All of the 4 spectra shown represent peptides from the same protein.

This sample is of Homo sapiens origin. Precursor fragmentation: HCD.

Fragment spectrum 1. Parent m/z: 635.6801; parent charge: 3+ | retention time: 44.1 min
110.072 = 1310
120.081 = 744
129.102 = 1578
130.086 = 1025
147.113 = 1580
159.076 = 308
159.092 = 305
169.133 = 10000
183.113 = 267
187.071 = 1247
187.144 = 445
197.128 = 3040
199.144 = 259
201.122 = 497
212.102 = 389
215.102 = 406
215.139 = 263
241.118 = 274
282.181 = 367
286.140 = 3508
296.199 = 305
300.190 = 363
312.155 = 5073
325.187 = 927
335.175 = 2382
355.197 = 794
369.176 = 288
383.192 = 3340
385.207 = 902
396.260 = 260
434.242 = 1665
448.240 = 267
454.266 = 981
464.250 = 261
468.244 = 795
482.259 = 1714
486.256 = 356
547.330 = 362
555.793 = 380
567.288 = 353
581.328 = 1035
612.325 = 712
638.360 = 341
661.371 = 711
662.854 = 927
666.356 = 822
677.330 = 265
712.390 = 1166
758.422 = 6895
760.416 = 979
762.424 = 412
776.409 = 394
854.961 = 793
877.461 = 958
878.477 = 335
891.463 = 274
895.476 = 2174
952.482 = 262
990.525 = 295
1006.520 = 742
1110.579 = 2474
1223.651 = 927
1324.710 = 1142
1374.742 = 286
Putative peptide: PVDAVVTLSQHPNIVGMK
Certainty: very high
Could also be: none found
Fragment assignments: 110.072 (imm. H); 129.102 (y1-H2O); 130.086 (y1-NH3); 147.113 (y1); 159.076 (internal DA-CO); 169.133 (a2); 183.113 (internal VT-H2O); 187.071 (internal DA); 187.144 (internal TL-CO); 197.128 (b2); 199.144 (internal VV); 201.122 (internal VT); 212.102 (internal PN); 215.102 (internal VD); 215.139 (internal TL); 282.181 (internal VVT-H2O); 286.140 (internal VDA); 300.190 (internal VVT); 312.155 (b3); 325.187 (internal PNI); 335.175 (y3); 355.197 (a4); 383.192 (b4); 385.207 (internal VDAV); 434.242 (y4); 448.240 (y8++); 454.266 (a5); 464.250 (b5-H2O); 482.259 (b5); 547.330 (y5); 555.793 (y10++); 581.328 (b6); 612.325 (y11++); 661.371 (y6); 662.854 (y12++); 712.390 (y13++); 758.422 (y7); 854.961 (y16++); 895.476 (y8); 1006.520 (y9-NH3); 1110.579 (y10); 1223.651 (y11); 1324.710 (y12)

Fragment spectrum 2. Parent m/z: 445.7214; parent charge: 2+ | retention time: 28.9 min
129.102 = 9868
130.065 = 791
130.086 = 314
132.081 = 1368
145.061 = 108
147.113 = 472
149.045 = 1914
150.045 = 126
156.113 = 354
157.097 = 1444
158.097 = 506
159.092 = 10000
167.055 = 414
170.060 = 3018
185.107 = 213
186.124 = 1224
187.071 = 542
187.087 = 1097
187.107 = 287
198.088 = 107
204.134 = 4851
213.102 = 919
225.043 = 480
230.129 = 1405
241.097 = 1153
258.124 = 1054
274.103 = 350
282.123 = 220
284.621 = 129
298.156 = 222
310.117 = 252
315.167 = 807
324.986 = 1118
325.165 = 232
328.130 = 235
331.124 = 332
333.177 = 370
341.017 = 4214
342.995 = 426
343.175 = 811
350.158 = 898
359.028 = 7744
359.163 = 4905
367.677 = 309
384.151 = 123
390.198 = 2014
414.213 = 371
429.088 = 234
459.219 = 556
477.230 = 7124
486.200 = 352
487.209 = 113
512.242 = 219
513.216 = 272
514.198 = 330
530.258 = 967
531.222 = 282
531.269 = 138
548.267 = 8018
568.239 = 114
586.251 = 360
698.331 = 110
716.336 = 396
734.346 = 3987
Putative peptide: GVWASGEGK
Certainty: very high
Could also be: none found
Fragment assignments: 129.102 (a2); 130.086 (y1-NH3); 145.061 (internal SG); 147.113 (y1); 157.097 (b2); 159.092 (imm. W); 186.124 (y2-H2O); 187.071 (internal GE); 187.087 (y4-NH3++); 187.107 (y2-NH3); 204.134 (y2); 230.129 (internal WA-CO); 258.124 (internal WA); 274.103 (internal SGE); 315.167 (y3-H2O); 325.165 (b3-H2O); 331.124 (internal SGEG); 333.177 (y3); 343.175 (b3); 359.163 (y7-NH3++); 367.677 (y7++); 390.198 (y4); 414.213 (b4); 459.219 (y5-H2O); 477.230 (y5); 530.258 (y6-H2O); 548.267 (y6); 716.336 (y7-H2O); 734.346 (y7)

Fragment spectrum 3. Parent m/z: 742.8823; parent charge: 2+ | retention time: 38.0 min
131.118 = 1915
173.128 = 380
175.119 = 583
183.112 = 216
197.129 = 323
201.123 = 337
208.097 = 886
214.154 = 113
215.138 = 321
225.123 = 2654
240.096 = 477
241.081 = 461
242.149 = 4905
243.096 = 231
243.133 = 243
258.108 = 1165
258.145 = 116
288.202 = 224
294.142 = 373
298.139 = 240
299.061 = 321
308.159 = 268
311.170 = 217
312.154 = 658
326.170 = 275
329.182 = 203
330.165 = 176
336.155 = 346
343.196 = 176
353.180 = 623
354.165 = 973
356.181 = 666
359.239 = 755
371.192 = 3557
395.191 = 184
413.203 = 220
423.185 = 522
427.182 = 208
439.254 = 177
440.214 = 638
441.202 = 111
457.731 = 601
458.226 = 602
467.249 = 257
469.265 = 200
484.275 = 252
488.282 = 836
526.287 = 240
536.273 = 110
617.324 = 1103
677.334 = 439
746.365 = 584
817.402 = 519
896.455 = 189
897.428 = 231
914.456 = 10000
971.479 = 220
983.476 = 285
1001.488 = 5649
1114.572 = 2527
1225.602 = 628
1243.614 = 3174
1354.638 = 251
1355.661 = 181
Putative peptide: LQELSPAEEEALR
Certainty: very high
Could also be: none found
Fragment assignments: 173.128 (internal LS-CO); 175.119 (y1); 183.112 (internal LS-H2O); 201.123 (internal LS); 214.154 (a2); 215.138 (internal EL-CO); 225.123 (b2-NH3); 240.096 (internal QE-H2O); 242.149 (b2); 243.133 (internal EL); 258.108 (internal QE); 288.202 (y2); 298.139 (internal PAE); 312.154 (internal ELS-H2O); 330.165 (internal ELS); 343.196 (a3); 353.180 (b3-H2O); 354.165 (b3-NH3); 359.239 (y3); 371.192 (b3); 427.182 (internal PAEE); 457.731 (y8++); 458.226 (internal QELS); 467.249 (b4-NH3); 484.275 (b4); 488.282 (y4); 617.324 (y5); 677.334 (y12-H2O++); 746.365 (y6); 817.402 (y7); 897.428 (y8-NH3); 914.456 (y8); 983.476 (y9-H2O); 1001.488 (y9); 1114.572 (y10); 1225.602 (y11-H2O); 1243.614 (y11); 1354.638 (y12-NH3)

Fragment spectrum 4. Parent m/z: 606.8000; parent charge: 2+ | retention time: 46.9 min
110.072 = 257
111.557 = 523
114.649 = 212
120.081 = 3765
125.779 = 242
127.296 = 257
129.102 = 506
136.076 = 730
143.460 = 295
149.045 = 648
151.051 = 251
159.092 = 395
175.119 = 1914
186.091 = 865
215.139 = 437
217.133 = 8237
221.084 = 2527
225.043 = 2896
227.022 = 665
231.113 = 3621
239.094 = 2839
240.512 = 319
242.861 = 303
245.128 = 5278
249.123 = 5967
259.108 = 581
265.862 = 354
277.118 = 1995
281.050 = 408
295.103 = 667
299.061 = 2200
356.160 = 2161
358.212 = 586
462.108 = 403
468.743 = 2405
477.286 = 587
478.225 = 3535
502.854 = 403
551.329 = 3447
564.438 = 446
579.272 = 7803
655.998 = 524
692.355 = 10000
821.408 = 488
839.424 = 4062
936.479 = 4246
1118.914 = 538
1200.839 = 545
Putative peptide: EFPFLTSSER
Certainty: very high
Could also be: none found
Fragment assignments: 120.081 (imm. F); 175.119 (y1); 215.139 (internal LT); 217.133 (internal FP-CO); 245.128 (internal FP); 249.123 (a2); 259.108 (b2-H2O); 277.118 (b2); 356.160 (b3-H2O); 358.212 (internal PFL); 468.743 (y8++); 478.225 (y4); 579.272 (y5); 692.355 (y6); 821.408 (y7-H2O); 839.424 (y7); 936.479 (y8)

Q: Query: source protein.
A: 4-hydroxy-2-oxoglutarate aldolase, mitochondrial (HOGA1, Q86XE5).

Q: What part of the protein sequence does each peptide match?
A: GVWASGEGK (23-31), EFPFLTSSER (80-89), PVDAVVTLSQHPNIVGMK (179-196), LQELSPAEEEALR (306-318).

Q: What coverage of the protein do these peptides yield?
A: The coverage comes to 50 of 327 residues, or 15%.